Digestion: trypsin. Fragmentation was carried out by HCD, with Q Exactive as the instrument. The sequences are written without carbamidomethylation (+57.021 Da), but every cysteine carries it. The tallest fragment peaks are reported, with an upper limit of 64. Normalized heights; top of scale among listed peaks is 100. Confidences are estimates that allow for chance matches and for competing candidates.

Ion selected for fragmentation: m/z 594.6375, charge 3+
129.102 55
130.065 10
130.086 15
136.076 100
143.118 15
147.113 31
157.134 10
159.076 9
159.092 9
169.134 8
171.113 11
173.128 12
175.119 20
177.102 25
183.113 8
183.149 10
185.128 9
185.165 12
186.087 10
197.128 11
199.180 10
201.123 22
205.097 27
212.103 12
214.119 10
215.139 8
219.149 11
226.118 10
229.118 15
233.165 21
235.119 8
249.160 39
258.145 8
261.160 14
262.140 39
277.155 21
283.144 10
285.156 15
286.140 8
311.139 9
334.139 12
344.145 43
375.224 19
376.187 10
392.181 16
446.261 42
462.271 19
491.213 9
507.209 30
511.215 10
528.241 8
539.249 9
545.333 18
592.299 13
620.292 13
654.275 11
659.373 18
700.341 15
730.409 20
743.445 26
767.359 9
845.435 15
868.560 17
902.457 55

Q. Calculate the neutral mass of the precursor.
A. 1780.891 Da = 3 × (m/z − 1.00728).

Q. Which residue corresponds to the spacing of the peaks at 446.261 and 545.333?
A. The distance between the peaks is 99.072, which fits the residue mass of valine (V), 99.068.

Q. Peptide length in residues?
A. Peptide length = 16 residues.

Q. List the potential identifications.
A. YLDDIFIGDANVAIDK
Confidence in the match: 0.99

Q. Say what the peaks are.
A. y1+ 147.113 | y2+ 262.140 | y3+ 375.224 | y4+ 446.261 | y5+ 545.333 | y6+ 659.373 | y7+ 730.409 | y8+ 845.435 | y9+ 902.457 | b2+ 277.155 | b3+ 392.181 | b4+ 507.209 | b5+ 620.292 | b6+ 767.359 | y1-H2O+ 129.102 | y1-NH3+ 130.086 | a2+ 249.160 | a5+ 592.299 | IG-CO internal 143.118 | AI-CO internal 157.134 | IG internal 171.113 | AI internal 185.128 | AN internal 186.087 | LD-CO internal 201.123 | NV internal 214.119 | LD internal 229.118 | IF-CO internal 233.165 | IF internal 261.160 | ANV internal 285.156 | IGD internal 286.140 | LDD internal 344.145 | DIF internal 376.187 | DDIF internal 491.213 | Y immonium 136.076